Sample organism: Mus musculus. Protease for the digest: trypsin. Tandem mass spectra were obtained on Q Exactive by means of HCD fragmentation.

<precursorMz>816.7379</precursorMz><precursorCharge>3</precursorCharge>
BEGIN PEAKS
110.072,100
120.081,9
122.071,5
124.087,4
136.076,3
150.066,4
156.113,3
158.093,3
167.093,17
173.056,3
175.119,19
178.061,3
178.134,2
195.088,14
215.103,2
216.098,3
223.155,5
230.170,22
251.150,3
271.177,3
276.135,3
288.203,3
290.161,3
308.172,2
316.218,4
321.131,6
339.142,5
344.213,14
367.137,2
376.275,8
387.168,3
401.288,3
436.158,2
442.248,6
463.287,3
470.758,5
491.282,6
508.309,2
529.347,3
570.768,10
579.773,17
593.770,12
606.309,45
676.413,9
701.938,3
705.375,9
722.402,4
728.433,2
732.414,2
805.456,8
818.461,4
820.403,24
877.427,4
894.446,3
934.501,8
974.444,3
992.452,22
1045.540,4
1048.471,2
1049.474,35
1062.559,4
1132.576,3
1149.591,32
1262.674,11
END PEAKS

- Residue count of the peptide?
  19 residues.

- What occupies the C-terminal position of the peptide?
  Arginine, i.e. R.

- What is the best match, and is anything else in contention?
  (+229.16)-NFDVDGDGHISQEEFQIIR, 99%

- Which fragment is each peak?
  110.072 immonium H
120.081 immonium F
158.093 y_1-NH3
167.093 int(GH-CO)
173.056 int(DG)
175.119 y_1
195.088 int(GH)
215.103 int(DV)
216.098 int(SQ)
223.155 int(HI-CO)
230.170 tag ion
251.150 int(HI)
271.177 y_2-NH3
276.135 int(FQ)
288.203 y_2
308.172 int(GHI)
316.218 a_1
344.213 b_1
367.137 int(GDGH)
401.288 y_3
463.287 a_2
491.282 b_2
529.347 y_4
593.770 b_9(2+)
606.309 b_3
676.413 y_5
705.375 b_4
805.456 y_6
820.403 b_5
877.427 b_6
934.501 y_7
974.444 b_7-H2O
992.452 b_7
1045.540 y_8-NH3
1049.474 b_8
1062.559 y_8
1149.591 y_9
1262.674 y_10

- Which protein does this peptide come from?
  RAS guanyl-releasing protein 2 (Rasgrp2, Q9QUG9), residues 437 to 455.